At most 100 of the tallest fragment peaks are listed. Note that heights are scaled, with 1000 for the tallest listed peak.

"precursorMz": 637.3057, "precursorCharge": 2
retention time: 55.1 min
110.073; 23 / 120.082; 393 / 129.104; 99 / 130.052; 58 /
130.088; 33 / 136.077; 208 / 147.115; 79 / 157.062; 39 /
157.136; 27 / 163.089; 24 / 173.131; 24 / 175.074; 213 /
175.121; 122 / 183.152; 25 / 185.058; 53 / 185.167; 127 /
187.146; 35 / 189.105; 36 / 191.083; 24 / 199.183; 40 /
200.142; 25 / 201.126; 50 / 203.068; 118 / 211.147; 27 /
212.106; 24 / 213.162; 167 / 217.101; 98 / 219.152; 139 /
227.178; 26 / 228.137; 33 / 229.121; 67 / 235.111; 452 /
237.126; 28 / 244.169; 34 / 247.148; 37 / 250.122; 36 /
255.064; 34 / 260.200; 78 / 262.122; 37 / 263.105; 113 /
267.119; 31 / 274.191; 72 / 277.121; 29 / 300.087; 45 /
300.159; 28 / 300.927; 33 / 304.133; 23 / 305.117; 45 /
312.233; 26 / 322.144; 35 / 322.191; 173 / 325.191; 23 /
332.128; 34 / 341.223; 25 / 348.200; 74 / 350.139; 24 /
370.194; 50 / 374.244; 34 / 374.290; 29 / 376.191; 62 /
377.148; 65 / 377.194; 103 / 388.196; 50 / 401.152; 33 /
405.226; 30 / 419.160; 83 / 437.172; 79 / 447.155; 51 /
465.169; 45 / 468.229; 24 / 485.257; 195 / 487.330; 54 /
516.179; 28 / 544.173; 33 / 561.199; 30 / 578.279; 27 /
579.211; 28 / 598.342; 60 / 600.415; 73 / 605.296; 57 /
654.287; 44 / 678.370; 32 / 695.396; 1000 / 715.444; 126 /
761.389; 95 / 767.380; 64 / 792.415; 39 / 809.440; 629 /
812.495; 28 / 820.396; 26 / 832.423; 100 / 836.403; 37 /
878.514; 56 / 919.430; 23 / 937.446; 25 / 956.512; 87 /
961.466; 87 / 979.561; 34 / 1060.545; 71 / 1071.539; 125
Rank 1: DSN(deam)FNPLYFR - very strong
Modifications: deamidation on N3; Monoisotopic mass: 1272.5775 Da; Intensity explained: 58%; Bond coverage: 8 of 9; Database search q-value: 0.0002; Measured neutral mass: 1272.597 Da; Residues the ladder does not order: D1-S2
Explained peaks: 120.082 imm. F, 136.077 imm. Y, 175.074 a2, 175.121 y1, 183.152 int. PL-CO, 185.058 b2-H2O, 203.068 b2, 211.147 int. PL, 212.106 int. NP, 235.111 int. N(deam)F-CO, 262.122 int. FN, 263.105 int. N(deam)F, 300.087 b3-H2O, 322.191 y2, 325.191 int. NPL, 332.128 int. SN(deam)F-H2O, 348.200 y5(2+), 350.139 int. SN(deam)F, 377.148 int. N(deam)FN, 405.226 y6(2+), 437.172 a4, 447.155 b4-H2O, 465.169 b4, 468.229 y3-NH3, 485.257 y3, 561.199 b5-H2O, 579.211 b5, 598.342 y4, 678.370 y5-NH3, 695.396 y5, 792.415 y6-NH3, 809.440 y6, 956.512 y7, 1071.539 y8

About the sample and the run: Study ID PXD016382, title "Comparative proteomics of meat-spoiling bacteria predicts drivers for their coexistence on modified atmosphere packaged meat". The sample: material: bacterial cells; medium: meat simulation medium; time: exponential growth phase. The sample was digested using trypsin. Tandem mass spectra were obtained on Q Exactive HF-X by means of HCD fragmentation.